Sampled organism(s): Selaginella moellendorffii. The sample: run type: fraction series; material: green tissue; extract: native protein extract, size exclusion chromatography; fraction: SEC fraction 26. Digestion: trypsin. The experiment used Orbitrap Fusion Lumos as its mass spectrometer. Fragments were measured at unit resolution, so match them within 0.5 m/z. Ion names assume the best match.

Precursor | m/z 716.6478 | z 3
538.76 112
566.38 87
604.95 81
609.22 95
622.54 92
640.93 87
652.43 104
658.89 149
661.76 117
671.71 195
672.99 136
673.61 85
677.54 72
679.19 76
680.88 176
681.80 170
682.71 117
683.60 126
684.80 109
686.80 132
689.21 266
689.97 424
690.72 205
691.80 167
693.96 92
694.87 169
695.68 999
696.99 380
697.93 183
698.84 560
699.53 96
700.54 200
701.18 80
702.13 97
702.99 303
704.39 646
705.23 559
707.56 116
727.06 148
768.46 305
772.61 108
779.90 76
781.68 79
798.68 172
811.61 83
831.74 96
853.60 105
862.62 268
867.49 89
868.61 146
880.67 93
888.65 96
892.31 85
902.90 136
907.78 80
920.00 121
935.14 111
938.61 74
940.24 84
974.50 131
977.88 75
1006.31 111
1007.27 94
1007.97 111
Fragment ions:
768.46  y7
867.49  y8
798.68  y16 2+
862.62  y18 2+
920.00  y19 2+
977.88  y20 2+
811.61  b17 2+
Peptide call: HGDDGAGDGGSM[+15.9949]AHVQLHTGGR
Match confidence: tentative
Measured neutral mass: 2146.922 Da